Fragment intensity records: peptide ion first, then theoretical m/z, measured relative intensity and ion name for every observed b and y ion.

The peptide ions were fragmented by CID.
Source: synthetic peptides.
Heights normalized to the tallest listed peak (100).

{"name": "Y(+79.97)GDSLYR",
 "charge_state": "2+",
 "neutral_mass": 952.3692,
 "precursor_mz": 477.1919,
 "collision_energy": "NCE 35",
 "mz": [175.119,301.058,338.182,416.085,451.266,503.117,538.298,616.201,653.325,710.347,779.265],
 "rel": [25,40,100,6,26,18,41,25,22,7,27],
 "label": ["y1","b2","y2","b3","y3","b4","y4","b5","y5","y6","b6"]}

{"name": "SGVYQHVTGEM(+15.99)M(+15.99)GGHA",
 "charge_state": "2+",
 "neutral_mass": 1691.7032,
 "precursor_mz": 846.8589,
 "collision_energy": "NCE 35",
 "mz": [244.129,284.135,341.157,407.193,488.192,535.251,579.737,603.266,635.228,643.766,672.310,676.784,705.295,725.298,733.806,764.270,771.378,774.832,802.335,803.343,821.292,872.426,922.339,929.448,1021.408,1058.490,1158.467,1205.526,1286.525,1352.561,1409.582,1449.589,1466.604],
 "rel": [2,1,4,5,7,9,12,4,28,4,48,2,2,42,4,6,98,13,100,16,47,35,85,7,38,25,54,13,4,5,4,4,7],
 "label": ["b3","y3","y4","b4","y5","b5","y11(2+)","b11(2+)","y6","y12(2+)","b6","b12(2+)","b13(2+)","y13(2+)","b14(2+)","y7","b7","y14(2+)","b15(2+)","y15(2+)","y8","b8","y9","b9","y10","b10","y11","b11","y12","b12","b13","y13","b14"]}

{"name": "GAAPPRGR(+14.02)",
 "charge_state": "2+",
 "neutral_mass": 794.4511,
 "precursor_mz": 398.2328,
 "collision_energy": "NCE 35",
 "mz": [129.066,189.135,200.103,246.156,250.159,275.658,297.156,298.685,304.169,334.204,369.722,499.310,550.310,596.363,607.331,667.400],
 "rel": [7,14,12,19,4,3,8,100,2,46,17,14,4,18,10,2],
 "label": ["b2","y1","b3","y2","y4(2+)","b6(2+)","b4","y5(2+)","b7(2+)","y6(2+)","y7(2+)","y4","b6","y5","b7","y6"]}

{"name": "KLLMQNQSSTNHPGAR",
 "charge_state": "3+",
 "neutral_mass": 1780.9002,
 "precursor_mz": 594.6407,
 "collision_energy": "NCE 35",
 "mz": [175.119,242.186,243.659,246.156,269.148,303.178,326.170,355.270,364.710,376.694,400.230,420.210,428.739,463.726,472.255,486.311,527.755,537.289,566.295,584.776,614.369,623.316,648.806,651.332,691.846,714.326,728.412,740.372,752.380,768.883,770.868,804.402,827.410,839.412,856.471,926.444,943.503,1030.535,1131.583,1168.545,1245.626],
 "rel": [2,3,2,1,2,3,2,6,2,3,64,7,5,9,3,9,5,18,9,22,4,2,11,13,36,48,4,2,11,3,100,6,97,12,13,9,4,3,2,1,4],
 "label": ["y1","b2","b4(2+)","y2","y5(2+)","y3","y6(2+)","b3","b6(2+)","y7(2+)","y4","y8(2+)","b7(2+)","y9(2+)","b8(2+)","b4","y10(2+)","y5","b10(2+)","y11(2+)","b5","b11(2+)","y12(2+)","y6","b12(2+)","y13(2+)","b6","b13(2+)","y7","b14(2+)","y14(2+)","b15(2+)","y15(2+)","y8","b7","y9","b8","b9","b10","y11","b11"]}

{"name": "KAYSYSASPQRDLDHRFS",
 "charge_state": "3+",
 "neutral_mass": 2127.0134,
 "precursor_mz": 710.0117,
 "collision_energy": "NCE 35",
 "mz": [363.203,409.219,450.235,546.278,613.298,620.309,635.818,661.305,677.823,679.334,700.330,734.365,758.369,771.367,774.389,791.878,839.900,858.399,860.408,883.416,889.416,964.948,1000.466],
 "rel": [2,1,2,100,4,4,8,3,7,9,12,3,21,3,7,70,25,3,2,40,2,73,91],
 "label": ["b3","y3","b4","y4","b5","b11(2+)","y10(2+)","y5","b12(2+)","y11(2+)","b6","b13(2+)","y13(2+)","b7","y6","b14(2+)","y14(2+)","b8","b15(2+)","y15(2+)","y7","y16(2+)","y17(2+)"]}

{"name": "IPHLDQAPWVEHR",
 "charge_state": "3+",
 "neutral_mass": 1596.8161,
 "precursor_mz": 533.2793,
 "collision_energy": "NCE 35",
 "mz": [270.648,312.178,412.214,441.220,447.733,511.762,540.289,569.275,579.309,625.817,643.830,694.347,704.373,726.368,742.873,775.410,823.421],
 "rel": [8,23,100,38,8,23,38,15,8,31,15,92,8,23,23,54,38],
 "label": ["y4(2+)","y2","y6(2+)","y3","y7(2+)","y8(2+)","y4","y9(2+)","b10(2+)","y10(2+)","b11(2+)","y11(2+)","b6","y5","y12(2+)","b7","y6"]}

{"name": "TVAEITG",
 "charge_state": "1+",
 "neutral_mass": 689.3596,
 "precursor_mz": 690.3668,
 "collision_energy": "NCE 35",
 "mz": [201.123,272.160,290.171,401.203,419.214,490.251,514.287,615.335],
 "rel": [3,3,1,34,4,12,100,80],
 "label": ["b2","b3","y3","b4","y4","y5","b5","b6"]}

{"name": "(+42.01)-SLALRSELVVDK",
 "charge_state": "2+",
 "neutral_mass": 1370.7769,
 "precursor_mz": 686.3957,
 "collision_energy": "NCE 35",
 "mz": [243.134,262.140,314.171,361.208,395.221,427.255,456.761,460.277,473.272,529.814,565.332,573.361,583.356,613.343,621.874,670.388,702.403,789.435,799.431,912.515,945.536,1011.583,1058.620,1110.652,1129.658,1225.679,1242.742],
 "rel": [3,34,8,31,1,3,3,12,1,1,3,23,8,1,6,4,2,8,37,51,3,100,3,82,2,54,1],
 "label": ["b2","y2","b3","y3","y7(2+)","b4","b8(2+)","y4","y8(2+)","y9(2+)","y10(2+)","y5","b5","b11(2+)","y11(2+)","b6","y6","y7","b7","b8","y8","b9","y9","b10","y10","b11","y11"]}